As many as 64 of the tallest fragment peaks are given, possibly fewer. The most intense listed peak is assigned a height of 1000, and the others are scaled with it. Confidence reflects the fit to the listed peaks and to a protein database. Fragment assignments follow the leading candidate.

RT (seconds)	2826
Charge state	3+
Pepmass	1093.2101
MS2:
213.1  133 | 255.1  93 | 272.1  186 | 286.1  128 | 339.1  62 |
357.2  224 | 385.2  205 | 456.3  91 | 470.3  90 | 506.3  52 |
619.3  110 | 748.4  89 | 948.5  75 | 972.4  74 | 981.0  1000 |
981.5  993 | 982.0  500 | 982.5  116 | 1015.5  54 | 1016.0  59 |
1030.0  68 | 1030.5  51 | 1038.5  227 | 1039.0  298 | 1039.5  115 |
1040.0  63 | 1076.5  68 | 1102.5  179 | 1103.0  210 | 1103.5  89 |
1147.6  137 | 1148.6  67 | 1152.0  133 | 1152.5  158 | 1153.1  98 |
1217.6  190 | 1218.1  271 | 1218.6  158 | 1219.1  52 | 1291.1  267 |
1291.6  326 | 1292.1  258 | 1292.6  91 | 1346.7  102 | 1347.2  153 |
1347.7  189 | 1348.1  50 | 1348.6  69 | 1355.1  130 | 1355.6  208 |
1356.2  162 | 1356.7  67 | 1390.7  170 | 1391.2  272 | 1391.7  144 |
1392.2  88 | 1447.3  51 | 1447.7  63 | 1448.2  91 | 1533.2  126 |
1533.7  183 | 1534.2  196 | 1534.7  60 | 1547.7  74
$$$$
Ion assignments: 981.0: y18^2+ | 1291.6: y23^2+ | 1038.5: y19^2+ | 357.2: a4 | 1355.6: y24^2+ | 385.2: b4 | 1217.6: y22^2+ | 1347.7: y12 | 272.1: y2 | 1533.7: y28^2+ | 1102.5: y20^2+ | 1390.7: y25^2+ | 1152.5: y21^2+ | 1147.6: y10 | 213.1: b2 | 619.3: y5 | 255.1: y2-NH3 | 470.3: a5 | 748.4: y6 | 948.5: y8 | 1547.7: y14 | 1076.5: y9 | 1148.6: y10 13C | 1447.7: y26^2+ | 506.3: y4
Top candidate: IVGDLAQFMVQN(deam)GLSRAEAEAQAEELSFPR
P(correct): 98%
Theoretical neutral mass: 3276.6085 Da | Mass error: -0.0 ppm | From protein: Pyruvate carboxylase, mitochondrial (PC, P11498) | Protein's organism: Homo sapiens | Stretches of unproven order: I1-V2, G3-D4, G13-R16, A17-E18, A19-E20, A23-E24, S27-F28, P29-R30

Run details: This sample is of Homo sapiens origin. Proximity labeling with split TurboID in HEK293A cells co-transfected with NTD-RRP1B and CTD-PP1g, labeled with biotin for 4 h, to identify proteins near the RRP1B–PP1γ complex. Biotinylated proteins were affinity-purified and either digested on-bead or separated by SDS-PAGE. Digest: trypsin. Spectra were acquired by HCD fragmentation; the instrument was LTQ Orbitrap. MS2 resolution: low (0.5 m/z tolerance).